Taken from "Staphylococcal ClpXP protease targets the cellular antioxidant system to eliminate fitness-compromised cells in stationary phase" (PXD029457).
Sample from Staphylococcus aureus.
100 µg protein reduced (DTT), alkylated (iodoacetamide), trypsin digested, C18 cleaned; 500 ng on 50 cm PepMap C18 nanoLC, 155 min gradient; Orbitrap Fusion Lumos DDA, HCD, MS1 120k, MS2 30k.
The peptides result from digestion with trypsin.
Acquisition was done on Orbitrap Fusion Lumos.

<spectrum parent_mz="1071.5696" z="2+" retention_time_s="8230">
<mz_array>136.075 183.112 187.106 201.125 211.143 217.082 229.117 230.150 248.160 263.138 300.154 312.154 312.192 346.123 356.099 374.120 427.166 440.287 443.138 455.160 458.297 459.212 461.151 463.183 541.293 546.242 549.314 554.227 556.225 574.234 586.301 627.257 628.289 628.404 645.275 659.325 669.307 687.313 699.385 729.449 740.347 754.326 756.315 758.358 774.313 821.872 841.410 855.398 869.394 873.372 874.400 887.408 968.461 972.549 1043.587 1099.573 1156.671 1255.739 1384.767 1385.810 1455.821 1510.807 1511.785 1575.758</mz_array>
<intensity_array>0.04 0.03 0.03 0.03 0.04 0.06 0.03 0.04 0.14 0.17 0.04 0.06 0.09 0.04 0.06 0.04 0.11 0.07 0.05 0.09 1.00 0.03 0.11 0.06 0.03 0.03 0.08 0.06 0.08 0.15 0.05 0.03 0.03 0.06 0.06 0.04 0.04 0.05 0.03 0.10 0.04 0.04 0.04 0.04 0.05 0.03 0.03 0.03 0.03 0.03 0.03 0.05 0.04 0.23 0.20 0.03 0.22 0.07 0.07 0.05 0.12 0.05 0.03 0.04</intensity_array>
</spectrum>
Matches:
* LSEEDIAEVIAGWTGIPLTK (almost certain)
Monoisotopic mass: 2141.1256 Da | Intensity explained: 71% | Organism: Staphylococcus aureus | Measured neutral mass: 2141.125 Da | Peptide ends: one end was not made by the enzyme
Peak labels: 248.160 y(2), 458.297 y(4), 628.404 y(6), 729.449 y(7), 972.549 y(9), 1043.587 y(10), 1156.671 y(11), 1255.739 y(12), 1384.767 y(13), 1455.821 y(14), 201.125 b(2), 459.212 b(4), 574.234 b(5), 687.313 b(6), 758.358 b(7), 887.408 b(8), 230.150 y(2)-H2O, 440.287 y(4)-H2O, 183.112 b(2)-H2O, 312.154 b(3)-H2O, 556.225 b(5)-H2O, 669.307 b(6)-H2O, 740.347 b(7)-H2O, 869.394 b(8)-H2O, 968.461 b(9)-H2O, 546.242 a(5), 659.325 a(6), 211.143 int. IP, 217.082 int. SE, 229.117 int. DI, 300.154 int. DIA, 312.192 int. PLT, 346.123 int. SEE, 374.120 int. EED, 461.151 int. SEED